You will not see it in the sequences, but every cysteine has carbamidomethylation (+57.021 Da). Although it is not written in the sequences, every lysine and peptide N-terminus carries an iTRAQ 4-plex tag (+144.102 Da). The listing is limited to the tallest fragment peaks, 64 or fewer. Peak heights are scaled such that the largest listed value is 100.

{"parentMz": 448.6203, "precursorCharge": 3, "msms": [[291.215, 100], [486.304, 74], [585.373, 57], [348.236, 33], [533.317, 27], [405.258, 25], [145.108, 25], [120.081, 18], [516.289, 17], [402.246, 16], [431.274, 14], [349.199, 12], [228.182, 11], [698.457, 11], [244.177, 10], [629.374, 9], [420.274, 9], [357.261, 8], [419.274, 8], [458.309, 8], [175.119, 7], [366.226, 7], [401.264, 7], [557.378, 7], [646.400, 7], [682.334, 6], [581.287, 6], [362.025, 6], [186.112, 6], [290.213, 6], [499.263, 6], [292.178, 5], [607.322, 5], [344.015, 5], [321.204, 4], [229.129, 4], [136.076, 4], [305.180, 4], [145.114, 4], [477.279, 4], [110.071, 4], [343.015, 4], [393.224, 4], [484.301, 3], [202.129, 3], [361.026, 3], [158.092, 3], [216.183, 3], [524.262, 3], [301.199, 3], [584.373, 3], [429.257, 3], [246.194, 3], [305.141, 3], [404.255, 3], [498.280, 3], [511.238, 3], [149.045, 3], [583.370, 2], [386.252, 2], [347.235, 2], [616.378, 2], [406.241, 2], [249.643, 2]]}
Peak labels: {"y1 +K": 291.215, "y2 +Q": 419.274, "y3 +N": 533.317, "y4 +L": 646.400, "b1 +V": 244.177, "b2 +L": 357.261, "b3 +E": 486.304, "b4 +V": 585.373, "b5 +L": 698.457, "y2-H2O": 401.264, "y2-NH3": 402.246, "y3-NH3": 516.289, "y4-NH3": 629.374, "a1": 216.183, "a3": 458.309, "a4": 557.378, "cleaved tag": 145.108}
Peptide candidates:
  VLEVLLNQK - firm, 99%
PTMs: only the fixed ones | Formula: C56[13C]6H110N14[15N]2O16 | Calculated mass: 1342.8428 Da | Share of listed intensity explained: 59% | Order not shown by the fragments: none

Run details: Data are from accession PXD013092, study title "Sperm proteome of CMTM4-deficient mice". The analysed material came from Mus musculus. Sample conditions: material: sperm; itraq mix: Cmtm4 knockout and wild type. Peptides were generated by digestion with trypsin. Acquisition was done on Q Exactive.